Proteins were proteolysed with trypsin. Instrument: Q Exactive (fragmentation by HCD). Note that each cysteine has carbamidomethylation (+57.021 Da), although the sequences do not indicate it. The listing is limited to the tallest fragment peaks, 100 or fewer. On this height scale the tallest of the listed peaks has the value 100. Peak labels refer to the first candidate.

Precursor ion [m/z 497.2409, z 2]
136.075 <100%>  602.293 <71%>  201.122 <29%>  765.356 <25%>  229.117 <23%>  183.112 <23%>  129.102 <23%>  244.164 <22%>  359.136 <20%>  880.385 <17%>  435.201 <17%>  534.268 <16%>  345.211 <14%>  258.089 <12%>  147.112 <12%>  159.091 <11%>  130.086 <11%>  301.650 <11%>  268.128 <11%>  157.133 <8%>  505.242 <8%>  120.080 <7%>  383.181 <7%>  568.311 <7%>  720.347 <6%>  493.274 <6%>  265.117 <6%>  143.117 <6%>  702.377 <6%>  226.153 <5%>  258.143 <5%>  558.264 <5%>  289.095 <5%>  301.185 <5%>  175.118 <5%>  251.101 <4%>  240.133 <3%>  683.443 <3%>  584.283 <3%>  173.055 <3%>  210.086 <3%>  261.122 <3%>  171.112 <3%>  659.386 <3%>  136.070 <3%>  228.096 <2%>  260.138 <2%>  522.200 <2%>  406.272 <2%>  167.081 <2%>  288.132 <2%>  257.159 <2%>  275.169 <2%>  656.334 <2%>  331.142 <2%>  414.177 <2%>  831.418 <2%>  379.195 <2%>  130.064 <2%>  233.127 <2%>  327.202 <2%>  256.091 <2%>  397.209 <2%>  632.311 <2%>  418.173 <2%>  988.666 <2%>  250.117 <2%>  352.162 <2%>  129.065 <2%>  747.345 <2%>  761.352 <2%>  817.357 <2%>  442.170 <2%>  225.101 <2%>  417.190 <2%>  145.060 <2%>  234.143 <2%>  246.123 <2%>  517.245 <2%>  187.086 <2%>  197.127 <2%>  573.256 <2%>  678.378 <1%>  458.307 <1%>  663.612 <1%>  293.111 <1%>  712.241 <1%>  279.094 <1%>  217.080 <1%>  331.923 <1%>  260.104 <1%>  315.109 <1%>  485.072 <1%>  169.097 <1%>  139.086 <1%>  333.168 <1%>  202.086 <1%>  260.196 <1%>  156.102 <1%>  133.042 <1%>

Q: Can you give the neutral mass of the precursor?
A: 992.467 Da [(m/z − 1.00728) × 2].

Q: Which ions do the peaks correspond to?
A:
* 147.11 = y1
* 244.16 = y2
* 345.21 = y3
* 505.24 = y4
* 602.29 = y5
* 301.65 = y5^2+
* 765.36 = y6
* 383.18 = y6^2+
* 880.39 = y7
* 229.12 = b2
* 129.10 = y1-18
* 130.09 = y1-17
* 226.15 = y2-18
* 327.20 = y3-18
* 584.28 = y5-18
* 747.35 = y6-18
* 201.12 = a2
* 233.13 = int. YP-28
* 251.10 = int. DY-28
* 258.09 = int. PC
* 261.12 = int. YP
* 279.09 = int. DY
* 359.14 = int. PCT
* 522.20 = int. YPCT
* 133.04 = C(cam) immonium
* 136.08 = Y immonium

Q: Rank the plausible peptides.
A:
1. LDYPCTPK 0.99

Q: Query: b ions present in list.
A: b2.

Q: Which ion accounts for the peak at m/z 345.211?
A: m/z 345.211 is labelled y3, which refers to the last 3 residues (TPK), charge 1+.